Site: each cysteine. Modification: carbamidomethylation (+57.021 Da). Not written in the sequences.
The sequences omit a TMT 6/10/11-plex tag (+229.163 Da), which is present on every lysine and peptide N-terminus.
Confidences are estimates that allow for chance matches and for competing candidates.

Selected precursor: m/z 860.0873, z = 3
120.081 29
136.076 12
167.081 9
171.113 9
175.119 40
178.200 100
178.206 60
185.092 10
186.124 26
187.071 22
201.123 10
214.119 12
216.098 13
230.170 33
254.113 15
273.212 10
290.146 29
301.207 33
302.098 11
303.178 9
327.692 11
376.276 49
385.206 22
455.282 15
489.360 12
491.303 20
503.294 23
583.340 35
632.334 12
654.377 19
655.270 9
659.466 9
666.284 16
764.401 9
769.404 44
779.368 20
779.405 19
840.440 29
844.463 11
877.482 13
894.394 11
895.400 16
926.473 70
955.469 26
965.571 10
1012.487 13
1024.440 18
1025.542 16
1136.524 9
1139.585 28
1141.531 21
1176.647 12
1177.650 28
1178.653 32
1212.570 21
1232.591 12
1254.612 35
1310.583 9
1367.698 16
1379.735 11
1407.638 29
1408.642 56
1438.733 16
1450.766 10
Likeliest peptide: APGQADANGEALDNVFFESLQR
Conf.: 0.90
Elemental formula: C109[13C]4H173N30[15N]O38
Theoretical neutral mass: 2577.2662 Da
Matched intensity: 38%
Source protein: Protein PML (Pml, Q60953)
Protein positions: 98-119
Protein's organism: Mus musculus
Observed mass: 2577.240 Da
Order not shown by the fragments: P2-G3, N8-E10, S19-L20
Peak annotations:
120.081 29 immonium F
136.076 12 ?
167.081 9 ?
171.113 9 ?
175.119 40 y1
178.200 100 ?
178.206 60 ?
185.092 10 ?
186.124 26 ?
187.071 22 ?
201.123 10 ?
214.119 12 ?
216.098 13 ?
230.170 33 cleaved tag
254.113 15 ?
273.212 10 a1
290.146 29 ?
301.207 33 b1
302.098 11 ?
303.178 9 y2
327.692 11 ?
376.276 49 ?
385.206 22 ?
455.282 15 b3
489.360 12 ?
491.303 20 ?
503.294 23 y4
583.340 35 b4
632.334 12 y5
654.377 19 b5
655.270 9 ?
659.466 9 ?
666.284 16 ?
764.401 9 ?
769.404 44 b6
779.368 20 ?
779.405 19 y6
840.440 29 b7
844.463 11 ?
877.482 13 ?
894.394 11 ?
895.400 16 ?
926.473 70 y7
955.469 26 ?
965.571 10 ?
1012.487 13 ?
1024.440 18 ?
1025.542 16 y8
1136.524 9 ?
1139.585 28 y9
1141.531 21 ?
1176.647 12 ?
1177.650 28 ?
1178.653 32 ?
1212.570 21 ?
1232.591 12 ?
1254.612 35 y10
1310.583 9 ?
1367.698 16 y11
1379.735 11 ?
1407.638 29 ?
1408.642 56 ?
1438.733 16 y12
1450.766 10 ?

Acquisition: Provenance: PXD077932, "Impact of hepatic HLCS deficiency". Species of origin: Mus musculus. Sample details: run type: fraction series; material: liver; genotype: Hlcs floxed; time: 24 h fasted; tmt mix: eGFP-injected control and iCre-injected Hlcs liver knockout; fraction: 18. Digested with trypsin. The instrument was Orbitrap Fusion Lumos, and the fragmentation method was HCD.